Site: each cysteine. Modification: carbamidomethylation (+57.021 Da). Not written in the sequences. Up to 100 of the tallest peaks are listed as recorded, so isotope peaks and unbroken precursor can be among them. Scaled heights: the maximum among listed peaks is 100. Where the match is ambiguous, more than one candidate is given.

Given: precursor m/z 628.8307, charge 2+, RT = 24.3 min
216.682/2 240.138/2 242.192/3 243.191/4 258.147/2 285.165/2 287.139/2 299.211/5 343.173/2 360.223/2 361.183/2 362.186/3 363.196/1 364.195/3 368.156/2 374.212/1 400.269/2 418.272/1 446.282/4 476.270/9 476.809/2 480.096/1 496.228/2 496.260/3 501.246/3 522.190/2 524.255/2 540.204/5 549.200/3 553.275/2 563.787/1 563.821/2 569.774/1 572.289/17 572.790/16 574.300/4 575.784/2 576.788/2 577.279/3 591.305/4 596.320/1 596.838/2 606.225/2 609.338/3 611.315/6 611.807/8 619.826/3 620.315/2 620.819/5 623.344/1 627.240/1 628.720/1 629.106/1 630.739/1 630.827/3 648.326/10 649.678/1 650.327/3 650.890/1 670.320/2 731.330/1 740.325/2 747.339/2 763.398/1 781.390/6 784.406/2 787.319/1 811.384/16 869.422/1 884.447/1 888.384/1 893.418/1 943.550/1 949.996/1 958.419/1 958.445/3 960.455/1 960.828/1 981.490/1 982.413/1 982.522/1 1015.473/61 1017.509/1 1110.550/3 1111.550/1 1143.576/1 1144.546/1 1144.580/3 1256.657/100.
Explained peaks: 476.270 (y4), 591.305 (y5), 648.326 (y6), 811.384 (y7), 958.445 (y8), 1015.473 (y9), 1143.576 (y10), 572.289 (y10^2), 242.192 (b2), 299.211 (b3), 446.282 (b4), 609.338 (b5), 781.390 (b7), 981.490 (b9), 1110.550 (b10), 258.147 (y2-H2O), 563.787 (y10-NH3^2), 619.826 (precursor-H2O^2), 620.315 (precursor-NH3^2), 1256.657 (precursor), 496.260 (internal KGFY), 572.790 (y10^2+i), 1111.550 (b10+i)
Candidate: LKGFYGDISEK (99%)
Modified residues: none
Elemental formula: C58H89N13O18
Theoretical neutral mass: 1255.6449 Da
Precursor error: +1.6 ppm
Matched intensity: 68%
Backbone bonds with an ion: 9 of 10
Taxon: Brucella abortus
Measured neutral mass: 1255.647 Da
Order taken from the database: I8-S9

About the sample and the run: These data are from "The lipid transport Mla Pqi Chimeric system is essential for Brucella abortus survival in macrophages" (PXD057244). Organism(s): Brucella abortus. The study characterises Mpc, a lipid transport complex with homology to the Mla and Pqi systems, in Brucella abortus, looking at its roles in envelope stress tolerance, macrophage survival and outer membrane vesicle lipid composition. This proteomics dataset is a Strep-tag pull-down of MpcA from a strain carrying chromosomal MpcA-StrepTag, used to identify its interaction partners. Conditions of this sample: material: cell lysate; extract: Strep-tag affinity pull-down of MpcA (MagStrep XT beads). Digest: trypsin. Which instrument? timsTOF Pro.